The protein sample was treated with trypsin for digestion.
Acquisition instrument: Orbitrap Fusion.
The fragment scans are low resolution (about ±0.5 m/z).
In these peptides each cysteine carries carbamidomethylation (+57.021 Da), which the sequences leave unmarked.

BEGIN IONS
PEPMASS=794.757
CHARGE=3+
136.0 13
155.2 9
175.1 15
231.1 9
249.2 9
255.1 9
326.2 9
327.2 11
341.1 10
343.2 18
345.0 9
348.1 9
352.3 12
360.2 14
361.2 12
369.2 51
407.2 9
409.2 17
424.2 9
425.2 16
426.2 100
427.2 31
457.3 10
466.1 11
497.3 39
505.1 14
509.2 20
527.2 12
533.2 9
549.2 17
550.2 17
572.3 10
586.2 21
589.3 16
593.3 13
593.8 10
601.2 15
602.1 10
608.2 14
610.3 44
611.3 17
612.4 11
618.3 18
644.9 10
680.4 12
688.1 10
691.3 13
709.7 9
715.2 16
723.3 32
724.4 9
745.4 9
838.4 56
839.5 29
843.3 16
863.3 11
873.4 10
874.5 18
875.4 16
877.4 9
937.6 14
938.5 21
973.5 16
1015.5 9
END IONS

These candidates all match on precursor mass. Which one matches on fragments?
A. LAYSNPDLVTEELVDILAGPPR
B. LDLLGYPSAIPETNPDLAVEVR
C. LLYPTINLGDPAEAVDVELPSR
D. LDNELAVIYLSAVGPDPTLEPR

Answer: A
Match counts for b and y ions: 13 for A, 1 for B, 4 for C and 2 for D.

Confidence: firm, 99%
Labelled peaks: {"175.1": "y1", "369.2": "y3", "426.2": "y4", "497.3": "y5", "249.2": "y5++", "610.3": "y6", "838.4": "y8", "937.6": "y9", "348.1": "b3", "549.2": "b5", "874.5": "b8", "973.5": "b9", "255.1": "y2-NH3", "409.2": "y4-NH3", "407.2": "a4", "618.3": "a6", "593.3": "y6-NH3 or b11-H2O++", "723.3": "y7 or b13++", "136.0": "immonium Y", "427.2": "y4 isotope", "611.3": "y6 isotope", "839.5": "y8 isotope"}